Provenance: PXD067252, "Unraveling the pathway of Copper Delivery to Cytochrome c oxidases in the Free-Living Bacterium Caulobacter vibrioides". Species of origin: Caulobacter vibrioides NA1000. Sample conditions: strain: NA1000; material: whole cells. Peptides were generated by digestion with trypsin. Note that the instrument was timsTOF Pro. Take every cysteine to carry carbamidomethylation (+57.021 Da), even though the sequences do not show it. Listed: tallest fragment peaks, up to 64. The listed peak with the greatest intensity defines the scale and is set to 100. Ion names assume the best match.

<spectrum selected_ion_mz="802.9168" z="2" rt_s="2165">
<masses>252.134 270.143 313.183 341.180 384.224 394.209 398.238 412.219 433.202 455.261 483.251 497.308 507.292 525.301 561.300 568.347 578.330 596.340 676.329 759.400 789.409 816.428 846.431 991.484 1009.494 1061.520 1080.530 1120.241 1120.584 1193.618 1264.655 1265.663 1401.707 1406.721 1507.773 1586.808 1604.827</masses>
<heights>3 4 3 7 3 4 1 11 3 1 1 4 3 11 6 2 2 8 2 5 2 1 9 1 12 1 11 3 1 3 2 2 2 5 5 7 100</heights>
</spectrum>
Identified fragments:
ion	m/z
y(4)	433.202
y(5) +K	561.300
y(6) +D	676.329
y(7) +L	789.409
y(8) +G	846.431
y(9) +Y	1009.494
y(10) +A	1080.530
y(11) +L	1193.618
y(12) +A	1264.655
y(14) +AA	1406.721
y(15) +T	1507.773
b(3) +PTA	270.143
b(4) +A	341.180
b(5) +A	412.219
b(6) +L	525.301
b(7) +A	596.340
b(8) +Y	759.400
b(9) +G	816.428
b(14)	1401.707
y(9)-H2O	991.484
b(3)-H2O	252.134
b(5)-H2O	394.209
b(6)-H2O	507.292
b(7)-H2O	578.330
a(5)	384.224
a(6)	497.308
a(7)	568.347
precursor	1604.827
y(12) iso1	1265.663
Putative peptide: PTAAALAYGLDKNDGK, 99%
Modifications: none
Formula: C70H113N19O24
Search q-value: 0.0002
Species: Caulobacter vibrioides
Measured neutral mass: 1603.819 Da
Cleavage: one end was not made by the enzyme